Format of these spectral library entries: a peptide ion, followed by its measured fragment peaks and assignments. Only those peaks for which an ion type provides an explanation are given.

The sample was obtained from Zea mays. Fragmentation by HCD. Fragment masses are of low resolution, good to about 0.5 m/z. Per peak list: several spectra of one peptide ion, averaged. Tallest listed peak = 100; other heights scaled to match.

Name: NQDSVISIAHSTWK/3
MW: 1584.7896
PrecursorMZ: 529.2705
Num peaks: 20
147.15 20 y1
159.16 53 imm W
226.15 28 b2-NH3
243.16 19 b2
333.26 14 y2
365.25 16 y6^2
421.94 20 y7^2
434.35 13 y3
465.42 56 y8^2
521.65 87 y9^2
614.97 21 y11^2
658.43 46 y5
672.55 14 y12^2
729.48 77 y6
730.49 18 y6+i
842.55 29 y7
929.56 100 y8
930.58 31 y8+i
1042.63 36 y9
1043.64 13 y9+i
Reliability: secure

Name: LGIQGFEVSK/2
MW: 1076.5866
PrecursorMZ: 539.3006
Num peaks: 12
234.20 33 y2
609.42 12 y5
666.45 100 y6
667.46 22 y6+i
776.52 19 y7-H2O
777.47 70 y7-NH3
778.49 19 y7-NH3+i
794.51 54 y7
795.52 13 y7+i
907.58 12 y8
964.60 49 y9
965.60 16 y9+i
Reliability: secure

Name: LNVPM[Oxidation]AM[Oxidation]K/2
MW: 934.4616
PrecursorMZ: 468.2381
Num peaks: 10
129.12 32 y1-H2O
147.12 24 y1
200.10 17 a2
211.07 23 b2-NH3
228.07 100 b2
294.13 12 y2
365.18 13 y3
609.20 54 y5
610.14 16 y5+i
708.24 15 y6
Reliability: secure